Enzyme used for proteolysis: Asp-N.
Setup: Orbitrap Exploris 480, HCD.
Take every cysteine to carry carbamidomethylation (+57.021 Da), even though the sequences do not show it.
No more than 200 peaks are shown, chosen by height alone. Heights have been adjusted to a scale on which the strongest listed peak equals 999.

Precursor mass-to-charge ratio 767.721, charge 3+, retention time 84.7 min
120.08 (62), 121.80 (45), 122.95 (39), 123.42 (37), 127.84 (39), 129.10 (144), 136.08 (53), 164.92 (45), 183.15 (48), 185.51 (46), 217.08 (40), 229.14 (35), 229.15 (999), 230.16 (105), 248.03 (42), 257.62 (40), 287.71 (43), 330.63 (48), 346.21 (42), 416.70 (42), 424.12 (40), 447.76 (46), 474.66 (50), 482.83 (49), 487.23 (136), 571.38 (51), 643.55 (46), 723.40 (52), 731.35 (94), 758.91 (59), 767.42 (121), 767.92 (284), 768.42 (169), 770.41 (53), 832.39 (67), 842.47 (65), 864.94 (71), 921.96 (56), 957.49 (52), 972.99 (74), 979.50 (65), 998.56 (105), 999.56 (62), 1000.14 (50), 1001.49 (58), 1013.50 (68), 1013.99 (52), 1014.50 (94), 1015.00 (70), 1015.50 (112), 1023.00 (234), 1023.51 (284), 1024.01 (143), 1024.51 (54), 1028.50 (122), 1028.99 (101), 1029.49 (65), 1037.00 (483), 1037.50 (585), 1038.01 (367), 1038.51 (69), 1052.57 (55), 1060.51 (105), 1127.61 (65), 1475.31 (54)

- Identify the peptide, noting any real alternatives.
  DRSQPFTIDNEGVIRNTEPL
Match confidence: very high

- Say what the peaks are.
  229.15 = y2, 1037.50 = b18^2+ M+1, 1037.00 = b18^2+, 1038.01 = b18^2+ M+2, 487.23 = b4, 1028.50 = b18-NH3^2+, 230.16 = y2 M+1, 1060.51 = b9, 998.56 = y9, 731.35 = b6, 864.94 = b15^2+, 1038.51 = b18^2+ M+3, 832.39 = b7, 1127.61 = y10, 842.47 = y7, 999.56 = y9 M+1, 120.08 = imm. F, 921.96 = b16^2+, 416.70 = b7^2+